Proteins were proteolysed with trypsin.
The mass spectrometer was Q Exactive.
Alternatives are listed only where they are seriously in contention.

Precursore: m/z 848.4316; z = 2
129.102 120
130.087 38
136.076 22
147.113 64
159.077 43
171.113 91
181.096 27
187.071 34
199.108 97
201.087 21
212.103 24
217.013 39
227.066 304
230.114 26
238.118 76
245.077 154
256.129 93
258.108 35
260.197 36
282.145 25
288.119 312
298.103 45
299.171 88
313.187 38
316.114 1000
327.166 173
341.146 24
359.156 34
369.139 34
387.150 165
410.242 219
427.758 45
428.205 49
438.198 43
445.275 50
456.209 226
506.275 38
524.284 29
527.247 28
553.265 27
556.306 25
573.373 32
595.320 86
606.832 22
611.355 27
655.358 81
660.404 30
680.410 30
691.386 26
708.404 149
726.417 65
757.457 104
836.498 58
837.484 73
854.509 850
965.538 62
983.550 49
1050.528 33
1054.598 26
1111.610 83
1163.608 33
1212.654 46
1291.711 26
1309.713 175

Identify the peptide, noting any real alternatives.
[+42.0106]-SDAAPTGAEPPSKNALK
How sure: 99%

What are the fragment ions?
129.102 is y_1-H2O, 130.087 is y_1-NH3, 147.113 is y_1, 159.077 is int. TG, 171.113 is int. PT-CO, 181.096 is int. PT-H2O, 187.071 is int. DA, 199.108 is int. PT, 201.087 is int. AE, 212.103 is int. TGA-H2O, 227.066 is b_2-H2O, 230.114 is int. TGA, 238.118 is int. PTG-H2O, 245.077 is b_2, 256.129 is int. PTG, 258.108 is int. DAA, 260.197 is y_2, 282.145 is int. PPS, 288.119 is a_3, 298.103 is b_3-H2O, 299.171 is int. NAL, 313.187 is int. PSK, 316.114 is b_3, 327.166 is int. APTG, 359.156 is a_4, 369.139 is b_4-H2O, 387.150 is b_4, 410.242 is int. PPSK, 427.758 is y_8(2+), 445.275 is y_4, 456.209 is int. PTGAE, 524.284 is int. PPSKN, 553.265 is int. PTGAEP, 556.306 is y_11(2+), 573.373 is y_5, 595.320 is int. PPSKNA, 606.832 is y_12(2+), 611.355 is int. PSKNAL, 655.358 is y_13(2+), 660.404 is y_6, 757.457 is y_7, 836.498 is y_8-H2O, 837.484 is y_8-NH3, 854.509 is y_8, 965.538 is y_9-H2O, 983.550 is y_9, 1054.598 is y_10, 1111.610 is y_11, 1212.654 is y_12, 1291.711 is y_13-H2O, 1309.713 is y_13

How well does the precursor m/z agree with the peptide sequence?
From the calculated m/z, 848.4310, an error of +0.7 ppm follows.

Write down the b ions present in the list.
b2, b3 and b4.